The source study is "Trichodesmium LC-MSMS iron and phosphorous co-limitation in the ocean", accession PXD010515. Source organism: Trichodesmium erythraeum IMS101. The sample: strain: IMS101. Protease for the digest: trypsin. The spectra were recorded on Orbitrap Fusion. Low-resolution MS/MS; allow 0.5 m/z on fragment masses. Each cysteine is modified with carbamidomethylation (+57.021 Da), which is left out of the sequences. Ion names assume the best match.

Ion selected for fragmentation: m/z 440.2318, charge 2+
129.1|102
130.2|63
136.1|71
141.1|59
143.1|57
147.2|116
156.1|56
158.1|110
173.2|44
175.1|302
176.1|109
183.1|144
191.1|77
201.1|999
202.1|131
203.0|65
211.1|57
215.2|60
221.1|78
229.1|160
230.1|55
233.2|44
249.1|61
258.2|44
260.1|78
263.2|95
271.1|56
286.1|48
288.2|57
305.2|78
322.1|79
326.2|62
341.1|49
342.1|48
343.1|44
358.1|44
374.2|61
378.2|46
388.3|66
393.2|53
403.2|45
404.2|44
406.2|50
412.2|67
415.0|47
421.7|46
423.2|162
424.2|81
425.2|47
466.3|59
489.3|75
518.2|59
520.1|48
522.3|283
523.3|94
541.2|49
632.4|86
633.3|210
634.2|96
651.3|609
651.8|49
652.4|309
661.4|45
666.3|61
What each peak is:
y1 175.1
y2 322.1
y3 423.2
y4 522.3
y5 651.3
b2 229.1
b3 358.1
y1-NH3 158.1
y2-NH3 305.2
y3-NH3 406.2
y5-H2O 633.3
b2-H2O 211.1
a2 201.1
y4 13C 523.3
y5-H2O 13C 634.2
ID: DIEVTFR
Confidence: confident
PTMs: none; Monoisotopic mass: 878.4498 Da; Explained intensity: 49%; Cleavages seen: 5 of 6; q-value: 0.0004; Source protein: Anti-sigma factor antagonist (Tery_1523, Q115L7); Organism: Trichodesmium erythraeum; Measured neutral mass: 878.449 Da